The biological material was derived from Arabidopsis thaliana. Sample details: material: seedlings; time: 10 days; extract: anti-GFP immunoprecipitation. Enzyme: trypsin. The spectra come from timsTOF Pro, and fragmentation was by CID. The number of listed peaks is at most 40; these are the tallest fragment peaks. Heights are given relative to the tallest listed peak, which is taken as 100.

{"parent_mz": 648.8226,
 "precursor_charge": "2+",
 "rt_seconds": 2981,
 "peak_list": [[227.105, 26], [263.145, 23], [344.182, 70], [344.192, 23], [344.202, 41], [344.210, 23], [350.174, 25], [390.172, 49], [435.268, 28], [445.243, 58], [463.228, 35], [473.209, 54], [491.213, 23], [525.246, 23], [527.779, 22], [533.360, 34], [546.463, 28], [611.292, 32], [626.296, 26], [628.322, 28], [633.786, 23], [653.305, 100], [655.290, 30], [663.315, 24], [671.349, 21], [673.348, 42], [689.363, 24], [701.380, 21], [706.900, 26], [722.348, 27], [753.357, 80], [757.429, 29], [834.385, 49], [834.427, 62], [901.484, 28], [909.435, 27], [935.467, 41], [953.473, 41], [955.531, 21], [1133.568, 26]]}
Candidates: {"YVSLPEYTPLD": "very high"}
Formula: C61H89N11O20
Calculated mass: 1295.6285 Da
Share of listed intensity explained: 28%
Backbone bonds with an ion: 6 of 10
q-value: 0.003
Observed mass: 1295.631 Da
What each peak is: 344.18: y3, 834.39: y7, 1133.57: y10, 263.15: b2, 350.17: b3, 689.36: b6, 953.47: b8, 445.24: b4-H2O, 671.35: b6-H2O, 935.47: b8-H2O, 491.21: internal-PEYT